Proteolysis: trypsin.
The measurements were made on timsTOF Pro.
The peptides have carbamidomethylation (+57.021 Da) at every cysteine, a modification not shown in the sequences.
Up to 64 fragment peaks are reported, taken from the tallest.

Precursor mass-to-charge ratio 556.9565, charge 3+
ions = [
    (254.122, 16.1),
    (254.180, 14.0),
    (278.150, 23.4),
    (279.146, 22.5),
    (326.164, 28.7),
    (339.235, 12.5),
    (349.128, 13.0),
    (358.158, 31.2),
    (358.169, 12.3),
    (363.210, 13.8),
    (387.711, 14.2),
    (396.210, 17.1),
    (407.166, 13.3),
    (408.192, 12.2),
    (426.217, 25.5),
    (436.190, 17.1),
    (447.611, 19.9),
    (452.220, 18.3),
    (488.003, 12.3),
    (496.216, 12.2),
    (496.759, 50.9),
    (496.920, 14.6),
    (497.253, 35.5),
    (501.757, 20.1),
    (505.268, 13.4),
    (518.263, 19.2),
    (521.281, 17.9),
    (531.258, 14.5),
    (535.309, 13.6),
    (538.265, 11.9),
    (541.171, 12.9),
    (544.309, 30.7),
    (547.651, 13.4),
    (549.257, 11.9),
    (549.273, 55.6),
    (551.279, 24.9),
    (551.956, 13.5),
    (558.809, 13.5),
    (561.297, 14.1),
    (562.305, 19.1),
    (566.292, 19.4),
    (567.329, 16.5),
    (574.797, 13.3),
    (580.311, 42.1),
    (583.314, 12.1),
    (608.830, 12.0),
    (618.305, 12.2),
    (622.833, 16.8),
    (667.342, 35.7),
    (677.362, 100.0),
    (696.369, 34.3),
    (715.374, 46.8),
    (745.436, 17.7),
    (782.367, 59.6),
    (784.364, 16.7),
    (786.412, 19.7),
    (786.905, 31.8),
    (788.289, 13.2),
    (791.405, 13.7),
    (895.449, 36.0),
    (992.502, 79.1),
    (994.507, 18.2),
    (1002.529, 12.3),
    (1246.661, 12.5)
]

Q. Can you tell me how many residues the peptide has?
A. Residues: 15.

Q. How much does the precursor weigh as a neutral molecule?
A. Take the m/z, subtract 1.00728, multiply what remains by 3, and you get 1667.848 Da.

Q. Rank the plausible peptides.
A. {"PSGHGLKPLDIEFMK": "very strong"}

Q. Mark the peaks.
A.
* 278.150 = y2
* 667.342 = y5
* 782.367 = y6
* 895.449 = y7
* 992.502 = y8
* 496.759 = y8(2+)
* 786.412 = y14(2+)
* 436.190 = b5
* 549.273 = b6
* 677.362 = b7
* 387.711 = b8(2+)
* 1002.529 = b10
* 622.833 = b12(2+)
* 696.369 = b13(2+)
* 408.192 = y3-NH3
* 608.830 = y10-NH3(2+)
* 531.258 = b6-H2O
* 521.281 = a6
* 551.279 = p-NH3(3+)
* 339.235 = internal LKP
* 358.158 = internal DIE

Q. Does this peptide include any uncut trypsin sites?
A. No, none.

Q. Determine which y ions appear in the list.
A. y2, y5, y6, y7, y8 and y14.

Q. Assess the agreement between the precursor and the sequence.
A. theoretical_mz=556.9641; error=-13.7 ppm.

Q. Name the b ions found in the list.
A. b5, b6, b7, b8, b10, b12 and b13.